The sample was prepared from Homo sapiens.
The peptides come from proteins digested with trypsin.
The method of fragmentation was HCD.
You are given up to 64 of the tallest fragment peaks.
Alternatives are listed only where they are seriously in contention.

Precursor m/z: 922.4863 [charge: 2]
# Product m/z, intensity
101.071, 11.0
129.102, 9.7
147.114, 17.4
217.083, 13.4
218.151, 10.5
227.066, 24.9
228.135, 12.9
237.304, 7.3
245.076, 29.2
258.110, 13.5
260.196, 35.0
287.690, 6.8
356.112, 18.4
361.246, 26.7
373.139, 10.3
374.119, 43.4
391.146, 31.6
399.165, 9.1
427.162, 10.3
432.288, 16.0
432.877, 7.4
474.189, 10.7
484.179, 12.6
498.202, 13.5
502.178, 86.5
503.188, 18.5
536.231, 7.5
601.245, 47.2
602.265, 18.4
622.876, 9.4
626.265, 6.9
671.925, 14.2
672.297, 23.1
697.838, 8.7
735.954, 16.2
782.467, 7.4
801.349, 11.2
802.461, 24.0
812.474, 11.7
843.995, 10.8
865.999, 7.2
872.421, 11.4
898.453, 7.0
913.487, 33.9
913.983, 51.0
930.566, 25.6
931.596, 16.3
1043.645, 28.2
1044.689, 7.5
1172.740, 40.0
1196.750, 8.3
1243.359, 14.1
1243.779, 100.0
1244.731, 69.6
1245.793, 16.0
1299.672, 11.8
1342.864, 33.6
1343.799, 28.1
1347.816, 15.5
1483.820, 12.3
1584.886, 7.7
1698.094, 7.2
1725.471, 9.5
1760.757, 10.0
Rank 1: [Acetyl]-DSEQVAELKQELATLK
Probability: 99%
Modifications: acetylation on the N-terminus
Precursor error: +0.3 ppm
Share of listed intensity explained: 45%
Order not shown by the fragments: D1-S2, A6-E7, Q10-L12
Annotation: 502.178 -> b_4 | 913.983 -> prec-NH3(2+) | 601.245 -> b_5 | 374.119 -> b_3 | 260.196 -> y_2 | 913.487 -> prec-H2O(2+) | 245.076 -> b_2 | 1043.645 -> y_9 | 361.246 -> y_3 | 930.566 -> y_8 | 227.066 -> b_2-H2O | 802.461 -> y_7 | 356.112 -> b_3-H2O | 147.114 -> y_1 | 432.288 -> y_4 | 258.110 -> int. EQ | 217.083 -> a_2 | 228.135 -> int. QV | 101.071 -> Q immonium | 129.102 -> y_1-H2O | 697.838 -> b_12-H2O(2+)